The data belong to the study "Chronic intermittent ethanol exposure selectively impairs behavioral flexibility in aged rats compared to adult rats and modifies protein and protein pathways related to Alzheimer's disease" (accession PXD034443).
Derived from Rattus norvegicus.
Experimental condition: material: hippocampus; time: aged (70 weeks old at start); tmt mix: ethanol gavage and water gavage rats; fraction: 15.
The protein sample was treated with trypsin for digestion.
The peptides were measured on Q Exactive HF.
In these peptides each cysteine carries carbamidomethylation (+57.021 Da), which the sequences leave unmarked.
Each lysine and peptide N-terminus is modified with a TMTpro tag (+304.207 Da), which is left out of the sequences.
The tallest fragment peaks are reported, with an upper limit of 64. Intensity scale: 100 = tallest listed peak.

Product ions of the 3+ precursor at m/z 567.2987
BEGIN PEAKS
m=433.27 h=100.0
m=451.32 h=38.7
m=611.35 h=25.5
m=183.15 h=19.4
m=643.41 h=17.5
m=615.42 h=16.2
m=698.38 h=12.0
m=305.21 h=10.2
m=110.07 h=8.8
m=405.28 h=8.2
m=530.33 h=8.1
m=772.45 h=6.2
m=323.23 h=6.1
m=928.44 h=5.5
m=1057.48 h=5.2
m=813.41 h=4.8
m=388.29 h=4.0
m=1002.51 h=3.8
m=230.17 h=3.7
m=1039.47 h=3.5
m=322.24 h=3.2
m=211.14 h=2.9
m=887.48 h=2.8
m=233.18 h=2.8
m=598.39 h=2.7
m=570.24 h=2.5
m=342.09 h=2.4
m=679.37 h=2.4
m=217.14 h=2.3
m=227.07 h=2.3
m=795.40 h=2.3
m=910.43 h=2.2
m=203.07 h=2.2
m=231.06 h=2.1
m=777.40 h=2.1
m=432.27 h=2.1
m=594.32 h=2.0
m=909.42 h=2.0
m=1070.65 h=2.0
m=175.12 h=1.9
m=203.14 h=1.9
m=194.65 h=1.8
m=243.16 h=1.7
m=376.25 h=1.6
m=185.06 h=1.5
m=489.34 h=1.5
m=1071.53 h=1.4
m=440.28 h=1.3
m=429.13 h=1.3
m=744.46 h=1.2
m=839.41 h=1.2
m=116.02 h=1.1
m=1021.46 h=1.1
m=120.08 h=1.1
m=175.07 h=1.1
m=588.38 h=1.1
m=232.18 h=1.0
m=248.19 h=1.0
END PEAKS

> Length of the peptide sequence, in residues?
It has 9 residues.

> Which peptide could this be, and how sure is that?
QPIEDDSCK - 99%

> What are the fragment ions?
451.32 (y1), 611.35 (y2), 698.38 (y3), 813.41 (y4), 928.44 (y5), 1057.48 (y6), 433.27 (b1), 530.33 (b2), 643.41 (b3), 772.45 (b4), 887.48 (b5), 1002.51 (b6), 594.32 (y2-NH3), 795.40 (y4-H2O), 910.43 (y5-H2O), 1039.47 (y6-H2O), 1071.53 (b7-H2O), 405.28 (a1), 615.42 (a3), 744.46 (a4), 175.07 (int(DS-CO)), 183.15 (int(PI-CO)), 185.06 (int(DS-H2O)), 203.07 (int(DS)), 211.14 (int(PI)), 231.06 (int(DD)), 570.24 (int(PIEDD)), 305.21 (cleaved tag)

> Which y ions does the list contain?
y1, y2, y3, y4, y5 and y6.

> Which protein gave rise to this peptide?
Voltage-gated delayed rectifier potassium channel KCNH1 (Kcnh1, Q63472), residues 138 to 146.